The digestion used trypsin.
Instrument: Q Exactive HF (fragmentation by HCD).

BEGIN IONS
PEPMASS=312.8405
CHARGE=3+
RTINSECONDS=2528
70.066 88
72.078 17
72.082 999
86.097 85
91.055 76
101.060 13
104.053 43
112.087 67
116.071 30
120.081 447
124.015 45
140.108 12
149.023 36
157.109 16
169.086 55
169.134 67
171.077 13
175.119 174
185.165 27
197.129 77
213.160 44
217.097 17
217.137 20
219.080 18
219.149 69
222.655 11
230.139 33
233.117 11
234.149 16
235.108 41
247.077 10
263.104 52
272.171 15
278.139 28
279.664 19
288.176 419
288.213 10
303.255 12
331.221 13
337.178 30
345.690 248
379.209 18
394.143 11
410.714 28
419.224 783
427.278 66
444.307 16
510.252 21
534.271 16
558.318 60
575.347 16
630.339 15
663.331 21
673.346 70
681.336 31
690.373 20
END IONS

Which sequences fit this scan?
VFDMIRR (prob. 0.99)

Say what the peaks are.
175.119 y1 | 331.221 y2 | 444.307 y3 | 222.655 y3^2 | 575.347 y4 | 288.176 y4^2 | 690.373 y5 | 345.690 y5^2 | 419.224 y6^2 | 157.109 y1-H2O | 427.278 y3-NH3 | 558.318 y4-NH3 | 279.664 y4-NH3^2 | 673.346 y5-NH3 | 337.178 y5-NH3^2 | 410.714 y6-NH3^2 | 219.149 a2 | 219.080 internal DM-CO | 235.108 internal FD-CO | 247.077 internal DM | 263.104 internal FD | 394.143 internal FDM | 72.082 imm(V) | 86.097 imm(L/I) | 104.053 imm(M) | 112.087 imm(R-NH3) | 120.081 imm(F)

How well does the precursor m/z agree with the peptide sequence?
The expected m/z is 312.8410, making the error -1.5 ppm.

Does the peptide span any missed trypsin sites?
Number missed: 1, directly after R6.

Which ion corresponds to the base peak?
Identity of m/z 72.082: imm(V) - the immonium ion of valine.

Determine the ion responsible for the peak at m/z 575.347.
Identity of m/z 575.347: y4 - the last 4 residues (MIRR), charge 1+.